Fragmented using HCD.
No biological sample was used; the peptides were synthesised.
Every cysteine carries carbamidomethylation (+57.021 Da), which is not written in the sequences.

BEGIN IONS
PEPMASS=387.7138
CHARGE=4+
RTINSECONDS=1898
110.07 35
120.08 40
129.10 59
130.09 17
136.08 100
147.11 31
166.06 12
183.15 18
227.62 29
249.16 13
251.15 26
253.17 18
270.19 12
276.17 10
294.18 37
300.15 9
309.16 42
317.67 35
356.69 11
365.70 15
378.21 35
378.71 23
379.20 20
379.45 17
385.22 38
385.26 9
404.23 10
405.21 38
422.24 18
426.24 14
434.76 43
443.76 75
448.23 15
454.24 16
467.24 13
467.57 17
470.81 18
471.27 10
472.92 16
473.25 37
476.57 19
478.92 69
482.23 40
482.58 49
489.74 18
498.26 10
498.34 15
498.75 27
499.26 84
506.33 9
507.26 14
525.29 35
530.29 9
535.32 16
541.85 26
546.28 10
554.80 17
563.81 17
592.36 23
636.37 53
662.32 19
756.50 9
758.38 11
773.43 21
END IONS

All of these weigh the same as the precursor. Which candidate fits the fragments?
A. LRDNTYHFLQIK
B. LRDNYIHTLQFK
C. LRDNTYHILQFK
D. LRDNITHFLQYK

Answer: B
Looking at matched b and y ions, we get 6 for A, 15 for B, 11 for C and 6 for D.

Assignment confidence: very high, 99%
Annotated peaks: 110.07 [imm. H], 120.08 [imm. F], 129.10 [y1-H2O], 130.09 [y1-NH3], 136.08 [imm. Y], 147.11 [y1], 251.15 [internal IH], 253.17 [b2-NH3], 270.19 [b2], 276.17 [y2-H2O], 294.18 [y2], 378.21 [y6-H2O(2+)], 379.20 [b6-H2O(2+)], 385.22 [b3], 404.23 [y3-H2O], 405.21 [y3-NH3], 422.24 [y3], 434.76 [y7-H2O(2+)], 443.76 [y7(2+)], 448.23 [b7-NH3(2+)], 471.27 [a4], 478.92 [y11(3+)], 482.23 [b4-NH3], 498.26 [b8-H2O(2+)], 498.75 [b8-NH3(2+)], 499.26 [b4], 507.26 [b8(2+)], 525.29 [y8(2+)], 535.32 [y4], 554.80 [b9-H2O(2+)], 563.81 [b9(2+)], 636.37 [y5], 662.32 [b5], 758.38 [b6-NH3], 773.43 [y6]